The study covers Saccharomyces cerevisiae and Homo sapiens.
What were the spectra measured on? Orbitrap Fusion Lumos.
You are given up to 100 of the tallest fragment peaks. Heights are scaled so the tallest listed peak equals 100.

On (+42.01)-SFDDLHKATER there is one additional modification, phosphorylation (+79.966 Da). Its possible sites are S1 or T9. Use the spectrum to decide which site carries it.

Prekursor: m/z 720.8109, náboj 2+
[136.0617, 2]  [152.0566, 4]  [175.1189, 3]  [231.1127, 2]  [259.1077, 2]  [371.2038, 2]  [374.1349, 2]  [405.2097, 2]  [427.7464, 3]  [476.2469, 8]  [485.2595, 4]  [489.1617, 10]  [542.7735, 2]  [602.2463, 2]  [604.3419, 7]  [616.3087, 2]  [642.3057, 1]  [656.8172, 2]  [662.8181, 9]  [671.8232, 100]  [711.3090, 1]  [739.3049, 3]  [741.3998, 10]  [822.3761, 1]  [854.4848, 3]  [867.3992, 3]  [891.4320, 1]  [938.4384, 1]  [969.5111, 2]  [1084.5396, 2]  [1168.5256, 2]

Judged by y8++ at 485.2595, y5+ at 604.3419 and y6+ at 741.3998, the fit is to S1 and not to T9. Site = S1; peptide = (+42.01)-S(+79.97)FDDLHKATER.

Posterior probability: 0.99
Marked peaks:
- y1+, 175.12
- b2-H3PO4+, 259.11
- y6++, 371.20
- b3-H3PO4+, 374.13
- y3+, 405.21
- y7++, 427.75
- y4+, 476.25
- y8++, 485.26
- b4-H3PO4+, 489.16
- y9++, 542.77
- b5-H3PO4+, 602.25
- y5+, 604.34
- y10++, 616.31
- precursor-H3PO4++, 671.82
- b6-H3PO4+, 739.30
- y6+, 741.40
- y7+, 854.48
- b7-H3PO4+, 867.40
- b8-H3PO4+, 938.44
- y8+, 969.51
- y9+, 1084.54
- b10-H3PO4+, 1168.53